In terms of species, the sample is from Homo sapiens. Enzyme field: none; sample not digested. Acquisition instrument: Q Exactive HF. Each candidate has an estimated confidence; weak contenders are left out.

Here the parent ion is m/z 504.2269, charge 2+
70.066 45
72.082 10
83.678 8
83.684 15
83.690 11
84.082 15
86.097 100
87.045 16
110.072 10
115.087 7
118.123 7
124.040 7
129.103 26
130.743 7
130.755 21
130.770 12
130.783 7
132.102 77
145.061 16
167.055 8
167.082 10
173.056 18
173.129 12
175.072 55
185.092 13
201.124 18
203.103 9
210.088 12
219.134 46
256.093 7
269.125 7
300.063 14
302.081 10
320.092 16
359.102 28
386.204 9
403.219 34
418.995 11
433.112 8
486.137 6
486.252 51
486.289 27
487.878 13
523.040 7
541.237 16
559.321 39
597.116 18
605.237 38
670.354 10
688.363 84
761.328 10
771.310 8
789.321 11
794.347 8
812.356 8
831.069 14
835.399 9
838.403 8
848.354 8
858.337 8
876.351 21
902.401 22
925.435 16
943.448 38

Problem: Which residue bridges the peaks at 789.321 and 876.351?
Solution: Between the peaks lies a gap of 87.030, matching serine (S), for which the residue mass is 87.032.

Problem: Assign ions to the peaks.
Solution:
132.10,y1
219.13,y2
403.22,y4
559.32,y5
688.36,y6
835.40,y7
173.06,b2
320.09,b3
605.24,b5
789.32,b7
876.35,b8
201.12,y2-H2O
670.35,y6-H2O
256.09,b3-CH4SO
302.08,b3-H2O
541.24,b5-CH4SO
771.31,b7-H2O
812.36,b8-CH4SO
858.34,b8-H2O
145.06,a2
761.33,a7
848.35,a8
167.08,int(PS-H2O)
175.07,int(SS)
185.09,int(PS)
70.07,Imm-P
86.10,Imm-L/I

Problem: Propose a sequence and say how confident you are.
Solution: DGM(+15.99)ERPSSL
Match confidence: very high
Competing matches: none

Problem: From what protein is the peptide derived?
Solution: Regulation of nuclear pre-mRNA domain-containing protein 2 (RPRD2, Q5VT52), residues 805 to 813.

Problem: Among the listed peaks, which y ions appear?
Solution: y1, y2, y4, y5, y6 and y7.